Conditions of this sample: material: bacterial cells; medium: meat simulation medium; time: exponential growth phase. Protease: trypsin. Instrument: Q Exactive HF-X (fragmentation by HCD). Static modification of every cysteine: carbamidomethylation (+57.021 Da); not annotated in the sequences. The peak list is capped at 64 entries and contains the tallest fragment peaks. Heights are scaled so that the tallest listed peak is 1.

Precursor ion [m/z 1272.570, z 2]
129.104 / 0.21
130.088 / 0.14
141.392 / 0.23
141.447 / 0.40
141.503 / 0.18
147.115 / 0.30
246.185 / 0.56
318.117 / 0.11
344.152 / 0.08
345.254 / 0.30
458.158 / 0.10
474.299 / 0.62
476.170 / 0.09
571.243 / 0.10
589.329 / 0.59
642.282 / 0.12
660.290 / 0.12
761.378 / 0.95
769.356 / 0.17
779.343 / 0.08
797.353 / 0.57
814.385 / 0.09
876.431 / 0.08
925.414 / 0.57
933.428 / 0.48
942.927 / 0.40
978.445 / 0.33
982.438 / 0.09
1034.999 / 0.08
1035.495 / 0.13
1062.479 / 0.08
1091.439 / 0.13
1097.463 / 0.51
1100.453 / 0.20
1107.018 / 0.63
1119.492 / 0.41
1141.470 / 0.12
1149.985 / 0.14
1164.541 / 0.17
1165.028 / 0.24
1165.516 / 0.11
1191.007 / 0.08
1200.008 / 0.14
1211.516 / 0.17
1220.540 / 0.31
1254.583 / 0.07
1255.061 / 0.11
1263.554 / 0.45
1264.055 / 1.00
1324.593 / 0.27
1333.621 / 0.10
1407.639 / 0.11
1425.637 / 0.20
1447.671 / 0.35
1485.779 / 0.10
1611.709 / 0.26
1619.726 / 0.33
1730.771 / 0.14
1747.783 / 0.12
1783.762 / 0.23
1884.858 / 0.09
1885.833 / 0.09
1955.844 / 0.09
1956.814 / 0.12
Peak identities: y1-H2O (129.104); y1-NH3 (130.088); y1 (147.115); y2 (246.185); internal DEV (344.152); y3 (345.254); b5-H2O (458.158); y4 (474.299); b5 (476.170); b6-H2O (571.243); y5 (589.329); b7-H2O (642.282); b7 (660.290); y7 (761.378); a8 (769.356); b8-H2O (779.343); b8 (797.353); b9 (925.414); y9 (933.428); y18++ (942.927); y19++ (978.445); b10 (982.438); y10 (1062.479); b22-H2O++ (1091.439); b11 (1097.463); b22++ (1100.453); y22++ (1107.018); y11 (1119.492); b23-NH3++ (1141.470); b23++ (1149.985); b24-NH3++ (1191.007); b12 (1211.516); y12 (1220.540); precursor-H2O++ (1263.554); precursor-NH3++ (1264.055); b13 (1324.593); y13 (1333.621); b14-H2O (1407.639); b14 (1425.637); y14 (1447.671); b16 (1611.709); y16 (1619.726); y17-NH3 (1730.771); y17 (1747.783); b18 (1783.762); y18 (1884.858)
Peptide call: SEDGSIAHQGDNLTGEGDGDDEVVK
Confidence in the match: 99%
Alternatives: -
Matched intensity: 84%; Protein match: TerD family protein (RAK27_13145, A0AAW9JVI9); Organism: Carnobacterium maltaromaticum